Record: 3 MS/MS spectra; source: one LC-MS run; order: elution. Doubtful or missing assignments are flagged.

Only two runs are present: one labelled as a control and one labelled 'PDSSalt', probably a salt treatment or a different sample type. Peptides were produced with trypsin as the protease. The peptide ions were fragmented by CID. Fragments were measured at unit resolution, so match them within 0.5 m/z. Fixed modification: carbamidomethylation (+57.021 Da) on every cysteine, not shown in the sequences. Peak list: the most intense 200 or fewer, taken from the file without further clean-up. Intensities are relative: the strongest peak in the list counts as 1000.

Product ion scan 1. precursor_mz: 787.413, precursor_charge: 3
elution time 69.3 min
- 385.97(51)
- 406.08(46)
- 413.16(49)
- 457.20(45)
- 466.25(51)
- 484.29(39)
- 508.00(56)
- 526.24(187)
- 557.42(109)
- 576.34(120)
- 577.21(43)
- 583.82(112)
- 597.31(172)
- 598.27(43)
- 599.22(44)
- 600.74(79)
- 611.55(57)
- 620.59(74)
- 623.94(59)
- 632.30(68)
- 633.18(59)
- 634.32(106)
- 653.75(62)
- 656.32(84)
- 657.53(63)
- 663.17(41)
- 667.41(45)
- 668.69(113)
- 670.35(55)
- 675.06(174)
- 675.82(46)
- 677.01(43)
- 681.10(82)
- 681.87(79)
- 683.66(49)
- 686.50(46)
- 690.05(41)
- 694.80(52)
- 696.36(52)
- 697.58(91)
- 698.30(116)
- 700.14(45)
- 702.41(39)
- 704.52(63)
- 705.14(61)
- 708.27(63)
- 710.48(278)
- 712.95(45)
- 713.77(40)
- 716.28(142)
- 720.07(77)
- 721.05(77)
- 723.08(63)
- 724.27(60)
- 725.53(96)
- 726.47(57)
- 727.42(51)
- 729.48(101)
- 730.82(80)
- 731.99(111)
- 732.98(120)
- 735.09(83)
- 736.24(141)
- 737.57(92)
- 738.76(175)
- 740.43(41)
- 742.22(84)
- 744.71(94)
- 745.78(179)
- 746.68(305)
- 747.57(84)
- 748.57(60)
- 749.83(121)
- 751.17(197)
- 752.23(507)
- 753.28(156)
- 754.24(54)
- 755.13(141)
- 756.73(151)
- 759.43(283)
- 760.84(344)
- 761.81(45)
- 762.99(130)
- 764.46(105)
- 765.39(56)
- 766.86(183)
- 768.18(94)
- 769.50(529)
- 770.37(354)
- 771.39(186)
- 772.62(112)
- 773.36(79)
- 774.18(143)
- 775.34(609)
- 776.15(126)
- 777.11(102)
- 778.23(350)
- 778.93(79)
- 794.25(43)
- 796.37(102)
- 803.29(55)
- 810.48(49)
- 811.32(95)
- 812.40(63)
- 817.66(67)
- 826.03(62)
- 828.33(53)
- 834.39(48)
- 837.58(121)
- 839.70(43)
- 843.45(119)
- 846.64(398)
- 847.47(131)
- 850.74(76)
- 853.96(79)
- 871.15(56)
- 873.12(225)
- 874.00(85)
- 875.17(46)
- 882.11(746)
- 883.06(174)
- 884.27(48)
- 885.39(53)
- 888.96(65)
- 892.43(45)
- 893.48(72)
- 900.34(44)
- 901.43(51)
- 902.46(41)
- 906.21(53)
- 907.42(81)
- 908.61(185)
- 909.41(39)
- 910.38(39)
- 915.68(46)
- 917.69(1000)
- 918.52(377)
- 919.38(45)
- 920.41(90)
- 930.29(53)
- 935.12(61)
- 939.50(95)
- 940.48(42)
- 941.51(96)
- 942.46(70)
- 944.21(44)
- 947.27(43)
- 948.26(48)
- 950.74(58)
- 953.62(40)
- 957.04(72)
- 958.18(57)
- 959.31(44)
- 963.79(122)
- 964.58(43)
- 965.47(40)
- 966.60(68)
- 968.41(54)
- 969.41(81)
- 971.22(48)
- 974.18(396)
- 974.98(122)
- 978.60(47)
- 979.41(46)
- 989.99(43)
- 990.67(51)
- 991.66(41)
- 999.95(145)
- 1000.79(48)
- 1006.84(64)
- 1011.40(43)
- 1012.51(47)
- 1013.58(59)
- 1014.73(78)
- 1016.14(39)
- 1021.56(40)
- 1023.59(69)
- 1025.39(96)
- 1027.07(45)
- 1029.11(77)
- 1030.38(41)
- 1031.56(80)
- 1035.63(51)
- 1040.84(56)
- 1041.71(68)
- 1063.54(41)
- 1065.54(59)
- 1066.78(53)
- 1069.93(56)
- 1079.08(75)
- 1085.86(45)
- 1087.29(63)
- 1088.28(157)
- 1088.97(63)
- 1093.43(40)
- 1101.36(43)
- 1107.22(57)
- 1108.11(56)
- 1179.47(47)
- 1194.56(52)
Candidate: LADLLAATQDFSTSHIVVAGSSR isolated at M+1
Estimated probability: 98%
Calculated monoisotopic mass: 2358.2179 Da; Share of listed intensity explained: 20%; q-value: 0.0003
Peak labels: 413.16 (b4), 526.24 (b5), 557.42 (y11^2), 576.34 (y6), 577.21 (y6 isotope), 597.31 (b6), 598.27 (b6 isotope), 731.99 (y14^2), 769.50 (b8), 846.64 (y16^2), 882.11 (y17^2), 907.42 (y9-H2O), 917.69 (y18^2), 974.18 (y19^2), 1088.28 (y21^2)

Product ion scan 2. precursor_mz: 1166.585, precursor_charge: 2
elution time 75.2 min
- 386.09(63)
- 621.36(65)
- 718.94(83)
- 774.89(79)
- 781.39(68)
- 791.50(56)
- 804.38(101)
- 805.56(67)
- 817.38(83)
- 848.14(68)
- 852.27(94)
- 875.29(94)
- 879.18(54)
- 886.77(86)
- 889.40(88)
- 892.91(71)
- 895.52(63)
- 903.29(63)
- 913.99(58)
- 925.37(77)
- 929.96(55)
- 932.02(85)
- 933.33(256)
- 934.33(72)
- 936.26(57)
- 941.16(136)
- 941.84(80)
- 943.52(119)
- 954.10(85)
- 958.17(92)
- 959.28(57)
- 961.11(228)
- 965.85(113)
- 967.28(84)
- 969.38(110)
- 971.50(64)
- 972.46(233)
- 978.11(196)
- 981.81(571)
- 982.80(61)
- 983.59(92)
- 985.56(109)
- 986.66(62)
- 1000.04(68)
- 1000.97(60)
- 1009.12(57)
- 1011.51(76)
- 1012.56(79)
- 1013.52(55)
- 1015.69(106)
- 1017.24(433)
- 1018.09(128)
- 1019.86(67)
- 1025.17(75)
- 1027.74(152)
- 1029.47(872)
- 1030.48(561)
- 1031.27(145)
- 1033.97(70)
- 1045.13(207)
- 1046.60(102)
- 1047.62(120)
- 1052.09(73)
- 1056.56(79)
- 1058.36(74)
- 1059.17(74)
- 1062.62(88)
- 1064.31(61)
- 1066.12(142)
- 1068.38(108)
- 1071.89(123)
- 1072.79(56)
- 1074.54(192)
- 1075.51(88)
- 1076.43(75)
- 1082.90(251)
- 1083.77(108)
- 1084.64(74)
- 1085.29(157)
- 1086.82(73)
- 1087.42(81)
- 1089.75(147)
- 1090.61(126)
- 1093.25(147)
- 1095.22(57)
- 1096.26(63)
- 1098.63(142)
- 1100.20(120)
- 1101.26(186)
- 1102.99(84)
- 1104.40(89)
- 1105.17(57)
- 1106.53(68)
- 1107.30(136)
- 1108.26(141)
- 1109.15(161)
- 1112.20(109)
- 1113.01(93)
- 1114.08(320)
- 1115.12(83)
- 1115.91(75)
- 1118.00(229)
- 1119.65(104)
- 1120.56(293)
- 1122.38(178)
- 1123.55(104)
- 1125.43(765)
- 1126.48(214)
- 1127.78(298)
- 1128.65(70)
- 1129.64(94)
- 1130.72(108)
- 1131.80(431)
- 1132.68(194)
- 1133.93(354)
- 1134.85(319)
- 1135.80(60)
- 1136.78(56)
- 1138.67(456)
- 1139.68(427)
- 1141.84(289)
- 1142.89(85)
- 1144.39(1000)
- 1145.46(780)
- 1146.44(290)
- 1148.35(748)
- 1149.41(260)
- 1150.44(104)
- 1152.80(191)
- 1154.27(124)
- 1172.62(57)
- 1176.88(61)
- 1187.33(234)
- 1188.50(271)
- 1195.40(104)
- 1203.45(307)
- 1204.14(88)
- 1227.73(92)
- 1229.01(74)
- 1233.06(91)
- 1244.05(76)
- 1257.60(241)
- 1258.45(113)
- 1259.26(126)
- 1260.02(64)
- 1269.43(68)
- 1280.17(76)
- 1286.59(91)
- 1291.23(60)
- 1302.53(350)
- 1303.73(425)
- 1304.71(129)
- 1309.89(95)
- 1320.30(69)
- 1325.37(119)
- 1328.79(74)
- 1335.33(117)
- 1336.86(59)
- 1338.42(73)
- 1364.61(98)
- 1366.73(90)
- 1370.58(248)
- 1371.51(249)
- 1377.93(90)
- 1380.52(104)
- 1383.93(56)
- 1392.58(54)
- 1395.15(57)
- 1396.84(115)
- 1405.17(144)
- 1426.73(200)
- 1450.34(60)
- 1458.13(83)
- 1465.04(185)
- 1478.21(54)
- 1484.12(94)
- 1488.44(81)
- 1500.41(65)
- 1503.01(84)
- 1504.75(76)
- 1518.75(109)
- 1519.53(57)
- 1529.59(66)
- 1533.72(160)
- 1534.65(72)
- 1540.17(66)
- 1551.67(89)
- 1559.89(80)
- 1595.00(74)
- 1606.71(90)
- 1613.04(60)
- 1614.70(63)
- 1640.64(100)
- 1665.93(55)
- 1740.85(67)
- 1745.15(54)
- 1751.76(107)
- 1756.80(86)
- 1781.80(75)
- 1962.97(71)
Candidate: N[+0.9840]AIAPLSMYLLDPQTQSQQGR
Estimated probability: 35%
Runners-up: NAIAPLSMYLLDPQTQSQQGR isolated at M+1 (prob. 20%)
Peak labels (top candidate): 781.39 (b8-H2O), 804.38 (y7), 805.56 (y7 isotope), 981.81 (y17^2), 1011.51 (y9-H2O), 1017.24 (y18^2), 1029.47 (y9), 1030.48 (y9 isotope), 1058.36 (b10-NH3), 1109.15 (y20^2), 1144.39 (y10), 1145.46 (y10 isotope), 1188.50 (b11), 1257.60 (y11), 1258.45 (y11 isotope), 1286.59 (b12-NH3), 1303.73 (b12), 1304.71 (b12 isotope), 1370.58 (y12), 1371.51 (y12 isotope), 1533.72 (y13), 1534.65 (y13 isotope), 1740.85 (b16-NH3), 1751.76 (y15)

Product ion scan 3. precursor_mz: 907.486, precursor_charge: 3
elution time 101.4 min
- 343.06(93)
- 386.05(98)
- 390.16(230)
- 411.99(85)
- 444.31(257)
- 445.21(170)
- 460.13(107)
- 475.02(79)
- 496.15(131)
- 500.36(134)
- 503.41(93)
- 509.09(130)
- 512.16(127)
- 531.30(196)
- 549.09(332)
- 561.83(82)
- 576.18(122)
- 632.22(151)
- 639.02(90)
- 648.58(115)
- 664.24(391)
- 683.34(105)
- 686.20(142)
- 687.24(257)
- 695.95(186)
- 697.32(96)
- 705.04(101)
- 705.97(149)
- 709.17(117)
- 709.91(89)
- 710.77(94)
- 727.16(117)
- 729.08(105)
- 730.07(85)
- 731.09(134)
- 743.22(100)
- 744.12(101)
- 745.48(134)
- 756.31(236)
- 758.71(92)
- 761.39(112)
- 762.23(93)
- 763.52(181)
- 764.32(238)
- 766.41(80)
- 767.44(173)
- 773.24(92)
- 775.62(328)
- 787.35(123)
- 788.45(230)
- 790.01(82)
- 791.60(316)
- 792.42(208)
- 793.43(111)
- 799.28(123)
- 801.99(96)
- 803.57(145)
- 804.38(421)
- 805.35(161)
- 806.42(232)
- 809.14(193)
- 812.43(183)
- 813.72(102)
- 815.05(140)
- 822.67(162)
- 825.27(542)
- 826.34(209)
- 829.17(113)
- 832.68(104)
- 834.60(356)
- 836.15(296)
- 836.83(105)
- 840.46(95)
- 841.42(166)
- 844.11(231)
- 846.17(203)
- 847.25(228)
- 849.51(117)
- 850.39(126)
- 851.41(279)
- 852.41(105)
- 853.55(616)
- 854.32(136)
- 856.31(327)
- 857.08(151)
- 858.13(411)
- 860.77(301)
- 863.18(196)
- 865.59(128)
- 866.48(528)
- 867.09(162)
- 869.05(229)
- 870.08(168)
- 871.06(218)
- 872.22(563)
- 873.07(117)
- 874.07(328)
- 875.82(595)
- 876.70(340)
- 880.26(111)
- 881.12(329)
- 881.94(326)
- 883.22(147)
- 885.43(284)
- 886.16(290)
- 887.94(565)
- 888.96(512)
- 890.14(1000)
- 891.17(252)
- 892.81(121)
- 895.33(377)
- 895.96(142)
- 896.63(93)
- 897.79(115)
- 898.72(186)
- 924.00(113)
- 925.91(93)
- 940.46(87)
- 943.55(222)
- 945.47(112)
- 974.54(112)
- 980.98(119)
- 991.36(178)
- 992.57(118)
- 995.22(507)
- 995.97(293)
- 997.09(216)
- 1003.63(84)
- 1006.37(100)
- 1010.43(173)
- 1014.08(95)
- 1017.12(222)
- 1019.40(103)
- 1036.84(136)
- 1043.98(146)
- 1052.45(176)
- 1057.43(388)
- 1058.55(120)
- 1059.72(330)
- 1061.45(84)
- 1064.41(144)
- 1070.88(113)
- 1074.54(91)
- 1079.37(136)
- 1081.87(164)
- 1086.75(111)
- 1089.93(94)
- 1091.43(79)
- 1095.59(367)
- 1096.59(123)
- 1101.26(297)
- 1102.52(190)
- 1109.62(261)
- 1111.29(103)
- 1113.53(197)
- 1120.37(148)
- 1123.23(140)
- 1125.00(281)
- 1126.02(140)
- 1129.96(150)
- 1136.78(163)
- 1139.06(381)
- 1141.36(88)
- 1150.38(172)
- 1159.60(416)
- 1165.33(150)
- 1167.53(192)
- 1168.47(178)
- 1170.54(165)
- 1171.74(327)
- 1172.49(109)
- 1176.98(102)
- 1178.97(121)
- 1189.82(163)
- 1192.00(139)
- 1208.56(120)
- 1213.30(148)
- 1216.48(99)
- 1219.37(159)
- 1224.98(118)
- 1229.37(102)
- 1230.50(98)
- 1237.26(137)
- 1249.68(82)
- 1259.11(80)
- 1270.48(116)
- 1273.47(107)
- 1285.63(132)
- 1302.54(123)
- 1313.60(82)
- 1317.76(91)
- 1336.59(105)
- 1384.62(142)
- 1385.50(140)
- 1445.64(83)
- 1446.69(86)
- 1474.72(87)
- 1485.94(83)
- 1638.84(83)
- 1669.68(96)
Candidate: ITGVGDGLVQGTEAFAQGLAFGVSGVLR isolated at M+1
Estimated probability: 55%
Peak labels: 444.31 (y4), 531.30 (y5), 812.43 (b9), 834.60 (y8), 851.41 (b18^2), 940.46 (b10), 943.55 (b20^2), 1017.12 (b21^2), 1139.06 (b24^2), 1445.64 (b15), 1446.69 (b15 isotope)